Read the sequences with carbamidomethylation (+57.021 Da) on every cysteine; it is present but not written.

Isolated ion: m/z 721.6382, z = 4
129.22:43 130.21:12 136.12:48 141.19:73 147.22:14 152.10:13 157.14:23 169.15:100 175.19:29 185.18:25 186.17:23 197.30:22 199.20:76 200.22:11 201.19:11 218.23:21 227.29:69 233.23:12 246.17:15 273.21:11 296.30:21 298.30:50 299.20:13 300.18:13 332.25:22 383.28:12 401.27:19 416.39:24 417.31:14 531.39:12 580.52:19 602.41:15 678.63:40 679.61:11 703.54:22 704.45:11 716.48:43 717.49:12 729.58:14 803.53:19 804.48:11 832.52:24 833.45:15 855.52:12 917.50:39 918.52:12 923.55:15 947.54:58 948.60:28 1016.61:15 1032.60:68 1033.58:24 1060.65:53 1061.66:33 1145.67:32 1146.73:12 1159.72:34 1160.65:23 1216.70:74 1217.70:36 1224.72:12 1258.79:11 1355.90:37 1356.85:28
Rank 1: [Delta:H(2)C(2)]-AAYSSGKPAIGVGAGNTPVVIDETADIKR (likely, 80%)
Observed mass: 2882.524 Da
Peak assignments:
129.22 43 n/a
130.21 12 n/a
136.12 48 Imm-Y
141.19 73 a2
147.22 14 n/a
152.10 13 y2(2+) or b2-NH3
157.14 23 y1-H2O
169.15 100 b2
175.19 29 y1
185.18 25 n/a
186.17 23 n/a
197.30 22 n/a
199.20 76 n/a
200.22 11 n/a
201.19 11 n/a
218.23 21 n/a
227.29 69 n/a
233.23 12 n/a
246.17 15 n/a
273.21 11 n/a
296.30 21 n/a
298.30 50 n/a
299.20 13 n/a
300.18 13 n/a
332.25 22 b3
383.28 12 n/a
401.27 19 b4-H2O
416.39 24 y3
417.31 14 n/a
531.39 12 y4
580.52 19 n/a
602.41 15 y5
678.63 40 y12(2+)
679.61 11 n/a
703.54 22 y6
704.45 11 y6+i
716.48 43 n/a
717.49 12 n/a
729.58 14 n/a
803.53 19 n/a
804.48 11 n/a
832.52 24 y7
833.45 15 y7+i
855.52 12 n/a
917.50 39 n/a
918.52 12 n/a
923.55 15 n/a
947.54 58 y8
948.60 28 y8+i
1016.61 15 n/a
1032.60 68 n/a
1033.58 24 n/a
1060.65 53 y9
1061.66 33 y9+i
1145.67 32 n/a
1146.73 12 n/a
1159.72 34 y10
1160.65 23 y10+i
1216.70 74 n/a
1217.70 36 n/a
1224.72 12 n/a
1258.79 11 y11
1355.90 37 y12
1356.85 28 y12+i

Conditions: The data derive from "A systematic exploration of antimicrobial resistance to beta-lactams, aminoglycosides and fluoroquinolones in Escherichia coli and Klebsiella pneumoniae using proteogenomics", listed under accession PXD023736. Organism of origin: Escherichia coli. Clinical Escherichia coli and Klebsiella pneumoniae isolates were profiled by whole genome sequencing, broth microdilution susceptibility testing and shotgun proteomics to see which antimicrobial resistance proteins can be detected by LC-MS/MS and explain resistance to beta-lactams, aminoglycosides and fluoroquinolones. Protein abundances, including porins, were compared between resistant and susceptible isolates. Conditions of this sample: material: cell pellet; medium: Mueller-Hinton II broth; time: overnight culture. Proteins were proteolysed with trypsin. Fragmentation was carried out by HCD, with Orbitrap Fusion Lumos as the instrument. MS2 resolution: low (0.5 m/z tolerance).